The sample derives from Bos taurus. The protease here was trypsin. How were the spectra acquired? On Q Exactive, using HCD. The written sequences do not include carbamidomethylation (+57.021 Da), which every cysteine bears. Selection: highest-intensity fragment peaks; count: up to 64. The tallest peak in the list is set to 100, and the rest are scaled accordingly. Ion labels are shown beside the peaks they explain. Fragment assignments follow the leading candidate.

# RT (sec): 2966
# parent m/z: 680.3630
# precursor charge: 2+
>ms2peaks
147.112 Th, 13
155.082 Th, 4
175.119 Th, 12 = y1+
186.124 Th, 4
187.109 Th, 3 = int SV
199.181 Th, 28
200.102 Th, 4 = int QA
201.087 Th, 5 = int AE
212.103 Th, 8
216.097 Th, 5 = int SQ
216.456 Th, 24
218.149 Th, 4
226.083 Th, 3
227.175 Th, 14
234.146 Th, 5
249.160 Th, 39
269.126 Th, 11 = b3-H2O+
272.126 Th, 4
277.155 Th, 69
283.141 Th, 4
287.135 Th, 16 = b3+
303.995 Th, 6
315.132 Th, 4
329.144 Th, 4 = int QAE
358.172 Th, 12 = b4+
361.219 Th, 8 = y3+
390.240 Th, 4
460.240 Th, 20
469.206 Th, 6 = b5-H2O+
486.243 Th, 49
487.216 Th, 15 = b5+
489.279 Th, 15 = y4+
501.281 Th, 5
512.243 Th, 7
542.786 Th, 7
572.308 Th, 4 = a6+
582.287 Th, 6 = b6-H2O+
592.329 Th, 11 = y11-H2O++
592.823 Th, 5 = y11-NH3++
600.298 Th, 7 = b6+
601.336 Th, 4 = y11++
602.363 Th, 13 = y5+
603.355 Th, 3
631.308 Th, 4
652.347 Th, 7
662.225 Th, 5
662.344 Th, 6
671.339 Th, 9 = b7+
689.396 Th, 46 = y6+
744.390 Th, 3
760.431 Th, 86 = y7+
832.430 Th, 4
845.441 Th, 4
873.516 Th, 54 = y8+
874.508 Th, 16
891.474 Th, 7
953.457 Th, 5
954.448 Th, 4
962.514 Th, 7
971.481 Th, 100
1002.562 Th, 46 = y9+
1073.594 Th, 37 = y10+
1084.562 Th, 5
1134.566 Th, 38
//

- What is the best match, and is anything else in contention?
  ASQAEIASLQSVR, secure, 99%
Probably co-isolated: YLIPNATQPESK, 2+, precursor 680.86. Ions: y1+ (147.112) | y2+ (234.146) | b2+ (277.155) | b3+ (390.240) | y4+ (460.240) | y9+ (971.481) | y10+ (1084.562)